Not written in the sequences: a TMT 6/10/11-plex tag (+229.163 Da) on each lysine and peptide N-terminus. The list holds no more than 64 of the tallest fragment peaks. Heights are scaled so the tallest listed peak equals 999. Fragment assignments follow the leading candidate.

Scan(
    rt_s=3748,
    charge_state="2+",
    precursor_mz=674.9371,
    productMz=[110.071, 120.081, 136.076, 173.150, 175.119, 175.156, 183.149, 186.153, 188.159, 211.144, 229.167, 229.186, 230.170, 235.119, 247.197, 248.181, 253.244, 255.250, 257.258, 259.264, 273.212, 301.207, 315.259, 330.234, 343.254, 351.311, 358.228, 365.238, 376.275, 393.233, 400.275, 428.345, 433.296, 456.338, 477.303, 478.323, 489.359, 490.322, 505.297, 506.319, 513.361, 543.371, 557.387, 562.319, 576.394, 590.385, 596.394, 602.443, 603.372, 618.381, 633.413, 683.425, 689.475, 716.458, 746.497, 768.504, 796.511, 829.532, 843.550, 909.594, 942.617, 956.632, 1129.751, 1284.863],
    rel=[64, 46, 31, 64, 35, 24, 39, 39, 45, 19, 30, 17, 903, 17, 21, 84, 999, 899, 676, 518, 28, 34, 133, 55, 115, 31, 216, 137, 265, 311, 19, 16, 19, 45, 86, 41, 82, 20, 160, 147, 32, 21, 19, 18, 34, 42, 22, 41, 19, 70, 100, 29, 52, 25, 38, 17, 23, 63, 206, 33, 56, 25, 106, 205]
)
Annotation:
m/z 136.076: immonium Y
m/z 230.170: intact tag
m/z 365.238: a1
m/z 376.275: y1
m/z 393.233: b1
m/z 478.323: a2
m/z 489.359: y2
m/z 506.319: b2
m/z 576.394: y3
m/z 603.372: b3
m/z 633.413: y4
m/z 716.458: b4
m/z 746.497: y5
m/z 843.550: y6
m/z 956.632: y7
Best match: YLPIGSLK
Reliability: 99%
Other possibilities: nothing close
Bond coverage: 7 of 7
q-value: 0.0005
Protein match: Fasciclin-like arabinogalactan protein 10 (KIW84_033783, A0A9D4XWT6)
Taxon: Pisum sativum
Order not shown by the fragments: none

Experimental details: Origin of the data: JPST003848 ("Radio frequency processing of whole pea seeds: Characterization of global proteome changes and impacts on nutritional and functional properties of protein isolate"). Sampled organism(s): Lathyrus oleraceus subsp. oleraceus. The sample: material: seed protein isolate. Peptides were produced with trypsin as the protease. Source instrument: Q Exactive.